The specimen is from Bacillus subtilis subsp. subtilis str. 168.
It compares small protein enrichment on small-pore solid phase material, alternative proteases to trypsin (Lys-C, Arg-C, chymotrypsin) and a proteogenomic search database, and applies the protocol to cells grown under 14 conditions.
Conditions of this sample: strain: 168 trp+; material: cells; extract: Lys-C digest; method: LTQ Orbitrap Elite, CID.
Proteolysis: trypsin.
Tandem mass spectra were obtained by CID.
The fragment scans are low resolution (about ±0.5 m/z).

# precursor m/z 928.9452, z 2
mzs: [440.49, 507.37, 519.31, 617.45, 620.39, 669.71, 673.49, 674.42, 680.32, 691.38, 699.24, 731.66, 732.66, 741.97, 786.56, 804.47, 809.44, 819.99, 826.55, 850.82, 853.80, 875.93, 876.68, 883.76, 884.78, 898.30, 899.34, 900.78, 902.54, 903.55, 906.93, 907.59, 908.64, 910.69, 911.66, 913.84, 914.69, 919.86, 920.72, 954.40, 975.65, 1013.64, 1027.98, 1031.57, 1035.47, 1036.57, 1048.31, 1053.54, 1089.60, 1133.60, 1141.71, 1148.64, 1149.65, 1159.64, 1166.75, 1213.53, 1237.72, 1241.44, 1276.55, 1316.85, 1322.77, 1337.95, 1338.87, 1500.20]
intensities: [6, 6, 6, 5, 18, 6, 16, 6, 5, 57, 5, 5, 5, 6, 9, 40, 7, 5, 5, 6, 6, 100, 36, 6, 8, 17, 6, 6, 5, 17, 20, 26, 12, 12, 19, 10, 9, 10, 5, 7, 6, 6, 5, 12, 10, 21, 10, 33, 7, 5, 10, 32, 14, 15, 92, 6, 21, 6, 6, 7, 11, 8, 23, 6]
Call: SFNWYQQVIATNGESL, uncertain; or SFNWYQQVIATNGESI, uncertain
Observed mass: 1855.876 Da
Marked peaks, assuming the first: {"1166.75": "b9", "691.38": "y7", "804.47": "y8", "1053.54": "b8", "1148.64": "b9-H2O", "1237.72": "b10", "1036.57": "b8-NH3", "620.39": "y6", "903.55": "y9", "1159.64": "y11", "1031.57": "y10", "1322.77": "y12", "1141.71": "y11-H2O", "1035.47": "b8-H2O", "919.86": "prec-H2O++", "954.40": "b7", "809.44": "b6-NH3", "519.31": "y5", "507.37": "a4", "1013.64": "y10-H2O", "680.32": "b5-H2O", "826.55": "b6"}